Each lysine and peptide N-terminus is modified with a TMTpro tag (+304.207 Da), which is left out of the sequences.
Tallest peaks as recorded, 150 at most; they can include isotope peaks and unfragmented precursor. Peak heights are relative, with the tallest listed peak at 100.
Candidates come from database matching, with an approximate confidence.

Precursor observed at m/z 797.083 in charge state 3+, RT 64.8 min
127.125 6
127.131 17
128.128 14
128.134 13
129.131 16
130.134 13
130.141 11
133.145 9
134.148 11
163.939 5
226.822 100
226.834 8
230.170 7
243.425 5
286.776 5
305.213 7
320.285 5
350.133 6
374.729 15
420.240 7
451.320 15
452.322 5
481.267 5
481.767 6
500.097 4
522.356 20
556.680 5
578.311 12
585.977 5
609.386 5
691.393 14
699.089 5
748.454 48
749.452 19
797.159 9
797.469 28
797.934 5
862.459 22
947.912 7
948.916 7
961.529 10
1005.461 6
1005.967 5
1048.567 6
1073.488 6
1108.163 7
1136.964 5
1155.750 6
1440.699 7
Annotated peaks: 451.32 -> y1, 522.36 -> y2, 748.45 -> y4, 374.73 -> y4²⁺, 420.24 -> b1, 578.31 -> b3, 691.39 -> b4, 862.46 -> b6, 961.53 -> b7, 1048.57 -> b8, 350.13 -> int. SFD, 305.21 -> whole tag, 127.13 -> reporter, 127.13 -> reporter, 128.13 -> reporter, 128.13 -> reporter, 129.13 -> reporter, 130.13 -> reporter, 130.14 -> reporter, 133.15 -> reporter, 134.15 -> reporter, 452.32 -> y1 13C, 749.45 -> y4 13C
Hits:
#1 DGTIGNVSFDETTPEAK (99%)
Molecular formula: C91[13C]14H167N21[15N]4O37
Theoretical neutral mass: 2388.2306 Da
Explained intensity: 54%
Protein: Uncharacterized protein (Bd2383, Q6MKK5)
Location: 111-127
Observed mass: 2388.227 Da
Order not shown by the fragments: G2-T3, G5-N6, F9-T13, P14-E15

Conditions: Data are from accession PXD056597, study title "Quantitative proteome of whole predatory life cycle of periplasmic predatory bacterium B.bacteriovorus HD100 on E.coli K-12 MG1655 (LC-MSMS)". Species: Bdellovibrio bacteriovorus HD100. Protein digestion was performed with trypsin. Spectra were acquired on Orbitrap Fusion Lumos.